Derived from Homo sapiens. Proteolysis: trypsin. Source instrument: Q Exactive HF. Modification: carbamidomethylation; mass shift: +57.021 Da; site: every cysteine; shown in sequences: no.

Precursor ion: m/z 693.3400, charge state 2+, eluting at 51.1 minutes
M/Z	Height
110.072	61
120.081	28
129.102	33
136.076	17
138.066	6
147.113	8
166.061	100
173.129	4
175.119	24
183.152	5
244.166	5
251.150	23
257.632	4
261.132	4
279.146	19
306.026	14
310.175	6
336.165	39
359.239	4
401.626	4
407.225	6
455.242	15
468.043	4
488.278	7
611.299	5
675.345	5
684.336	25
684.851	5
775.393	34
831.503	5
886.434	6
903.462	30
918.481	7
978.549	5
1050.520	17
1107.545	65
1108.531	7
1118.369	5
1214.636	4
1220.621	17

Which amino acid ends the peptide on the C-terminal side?
R (arginine).

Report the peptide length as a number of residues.
Number of residues: 12.

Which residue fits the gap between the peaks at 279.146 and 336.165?
Here the gap is 57.019, a match for glycine (G) with its residue mass of 57.021.

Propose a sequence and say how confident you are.
#1 (fo)-HLGFQSAEEALR 90%

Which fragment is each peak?
b_1	166.061
y_10	1107.545
Imm-H	110.072
b_3	336.165
y_7	775.393
y_8	903.462
Imm-F	120.081
p-H2O++	684.336
y_1	175.119
a_2	251.150
b_2	279.146
y_9	1050.520
y_11	1220.621
y_4	488.278
a_1	138.066
y_8-NH3	886.434
b_5	611.299
y_3	359.239
b_2-H2O	261.132

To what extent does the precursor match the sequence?
Calculation gives m/z 693.3440, hence an error of -5.8 ppm.

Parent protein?
Ketohexokinase (KHK, P50053), residues 198 to 209.

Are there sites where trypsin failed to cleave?
Missed sites: 0.

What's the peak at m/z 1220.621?
The peak at m/z 1220.621 is y_11: the last 11 residues (LGFQSAEEALR), charge 1+.